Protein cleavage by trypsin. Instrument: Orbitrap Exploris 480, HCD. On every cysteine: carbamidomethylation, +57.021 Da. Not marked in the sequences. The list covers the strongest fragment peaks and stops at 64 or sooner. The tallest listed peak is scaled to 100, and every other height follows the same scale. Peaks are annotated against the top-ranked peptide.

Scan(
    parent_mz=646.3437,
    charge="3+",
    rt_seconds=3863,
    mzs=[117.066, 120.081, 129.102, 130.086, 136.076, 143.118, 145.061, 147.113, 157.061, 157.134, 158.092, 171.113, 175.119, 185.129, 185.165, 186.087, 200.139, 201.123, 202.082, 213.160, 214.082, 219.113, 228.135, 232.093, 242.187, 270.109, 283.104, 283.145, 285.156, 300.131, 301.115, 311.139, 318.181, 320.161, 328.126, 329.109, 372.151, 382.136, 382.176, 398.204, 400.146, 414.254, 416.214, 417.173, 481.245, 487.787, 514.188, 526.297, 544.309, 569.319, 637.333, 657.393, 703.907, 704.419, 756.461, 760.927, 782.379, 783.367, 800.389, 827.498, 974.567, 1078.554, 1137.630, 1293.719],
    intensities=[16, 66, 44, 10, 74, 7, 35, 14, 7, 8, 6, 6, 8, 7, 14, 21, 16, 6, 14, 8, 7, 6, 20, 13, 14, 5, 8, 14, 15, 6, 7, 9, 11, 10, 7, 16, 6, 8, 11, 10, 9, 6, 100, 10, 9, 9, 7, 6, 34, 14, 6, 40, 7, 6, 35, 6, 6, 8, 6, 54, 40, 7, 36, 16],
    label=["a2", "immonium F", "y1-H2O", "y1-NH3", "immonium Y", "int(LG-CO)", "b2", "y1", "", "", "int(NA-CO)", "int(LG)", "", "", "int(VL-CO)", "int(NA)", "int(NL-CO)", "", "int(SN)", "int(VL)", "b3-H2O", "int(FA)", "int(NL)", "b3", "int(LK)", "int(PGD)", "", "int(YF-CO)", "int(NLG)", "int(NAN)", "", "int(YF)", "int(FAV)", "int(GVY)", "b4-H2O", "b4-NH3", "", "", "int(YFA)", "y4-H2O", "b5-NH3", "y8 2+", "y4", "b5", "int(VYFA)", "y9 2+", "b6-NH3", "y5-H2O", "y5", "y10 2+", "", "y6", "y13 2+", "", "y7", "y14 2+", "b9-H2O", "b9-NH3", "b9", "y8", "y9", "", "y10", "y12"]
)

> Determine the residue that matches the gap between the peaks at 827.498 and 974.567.
Delta = 147.069; match: phenylalanine (F) (residue mass 147.068).

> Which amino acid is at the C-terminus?
It is lysine (K).

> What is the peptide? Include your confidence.
SGSNANLGVYFAVLKPGDK 99%

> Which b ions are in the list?
b2, b3, b5 and b9.

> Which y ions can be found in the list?
y1, y4, y5, y6, y7, y8, y9, y10, y12, y13 and y14.

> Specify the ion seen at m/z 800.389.
m/z 800.389 is due to b9, that is, the first 9 residues (SGSNANLGV), charge 1+.

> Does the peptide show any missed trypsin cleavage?
No, none.